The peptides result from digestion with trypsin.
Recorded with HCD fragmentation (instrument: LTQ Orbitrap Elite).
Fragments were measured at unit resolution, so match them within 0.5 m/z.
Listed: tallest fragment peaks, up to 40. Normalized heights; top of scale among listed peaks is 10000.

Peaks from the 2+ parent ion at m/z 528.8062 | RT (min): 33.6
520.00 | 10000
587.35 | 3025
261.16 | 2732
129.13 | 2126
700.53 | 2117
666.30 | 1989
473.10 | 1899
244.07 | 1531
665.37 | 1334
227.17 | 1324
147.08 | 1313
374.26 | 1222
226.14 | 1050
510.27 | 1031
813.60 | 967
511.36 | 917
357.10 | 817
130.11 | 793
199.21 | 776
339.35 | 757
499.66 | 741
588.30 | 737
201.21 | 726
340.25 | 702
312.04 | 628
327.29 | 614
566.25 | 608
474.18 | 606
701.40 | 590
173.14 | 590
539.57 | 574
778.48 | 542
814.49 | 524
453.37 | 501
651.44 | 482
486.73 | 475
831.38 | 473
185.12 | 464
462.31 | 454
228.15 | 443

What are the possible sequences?
QDLLNVINK
ID confidence: very strong

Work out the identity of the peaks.
y1-H2O (129.13), y1 (147.08), b2-H2O (226.14), b2-NH3 (227.17), b2 (244.07), y2 (261.16), b3 (357.10), y3 (374.26), b4-NH3 (453.37), prec-H2O++ (520.00), b5-H2O (566.25), y5 (587.35), y5 M+1 (588.30), b6-H2O (665.37), b6-NH3 (666.30), y6 (700.53), y6 M+1 (701.40), b7-H2O (778.48), y7 (813.60), y7 M+1 (814.49)

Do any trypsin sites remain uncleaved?
Missed cleavages: none.

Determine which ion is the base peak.
The ion prec-H2O++ accounts for m/z 520.00: the whole peptide after loss of water.

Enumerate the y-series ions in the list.
y1, y2, y3, y5, y6 and y7.

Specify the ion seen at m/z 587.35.
That's y5 at m/z 587.35, in other words the last 5 residues (NVINK), charge 1+.